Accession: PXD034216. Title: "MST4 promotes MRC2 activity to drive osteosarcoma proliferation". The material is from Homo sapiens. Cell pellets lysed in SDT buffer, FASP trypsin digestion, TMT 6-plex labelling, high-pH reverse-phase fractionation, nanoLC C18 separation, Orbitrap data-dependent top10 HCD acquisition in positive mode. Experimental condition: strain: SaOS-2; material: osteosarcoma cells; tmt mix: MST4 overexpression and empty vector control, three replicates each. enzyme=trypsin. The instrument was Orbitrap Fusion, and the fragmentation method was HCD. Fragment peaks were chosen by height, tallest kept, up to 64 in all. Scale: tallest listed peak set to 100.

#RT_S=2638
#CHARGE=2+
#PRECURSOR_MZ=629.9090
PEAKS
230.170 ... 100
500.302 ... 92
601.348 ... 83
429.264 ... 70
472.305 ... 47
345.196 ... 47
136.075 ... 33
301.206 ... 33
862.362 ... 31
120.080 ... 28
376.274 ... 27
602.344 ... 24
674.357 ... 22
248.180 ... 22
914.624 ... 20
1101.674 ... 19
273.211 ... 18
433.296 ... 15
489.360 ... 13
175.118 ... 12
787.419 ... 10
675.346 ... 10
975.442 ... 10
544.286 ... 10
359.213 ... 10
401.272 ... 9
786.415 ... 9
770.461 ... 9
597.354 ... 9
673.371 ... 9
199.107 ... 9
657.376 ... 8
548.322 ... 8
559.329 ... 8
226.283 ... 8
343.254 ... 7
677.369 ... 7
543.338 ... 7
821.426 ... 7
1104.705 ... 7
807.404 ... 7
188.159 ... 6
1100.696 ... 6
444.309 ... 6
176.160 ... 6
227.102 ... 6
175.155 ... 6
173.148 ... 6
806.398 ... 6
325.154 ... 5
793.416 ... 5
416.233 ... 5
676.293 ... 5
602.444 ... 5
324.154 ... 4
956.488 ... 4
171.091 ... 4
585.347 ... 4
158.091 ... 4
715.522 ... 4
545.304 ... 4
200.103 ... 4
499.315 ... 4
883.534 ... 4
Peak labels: {"230.170": "tag ion", "345.196": "b1", "376.274": "y1", "416.233": "b2", "489.360": "y2", "544.286": "b3", "602.444": "y3", "657.376": "b4", "715.522": "y4", "770.461": "b5", "883.534": "b6", "914.624": "y6"}
Candidate: [TMT6plex]-N[Deamidated]AQIILK[TMT6plex] - fairly high, 85%
PTMs: a TMT 6/10/11-plex tag on the N-terminus, deamidation on N1 and a TMT 6/10/11-plex tag on K7
Molecular formula: C52[13C]8H105N11[15N]2O15
Calculated mass: 1257.8062 Da
Matched intensity: 24%
Bond coverage: 6 of 6
Measured neutral mass: 1257.803 Da
Residues whose order the peaks leave open: none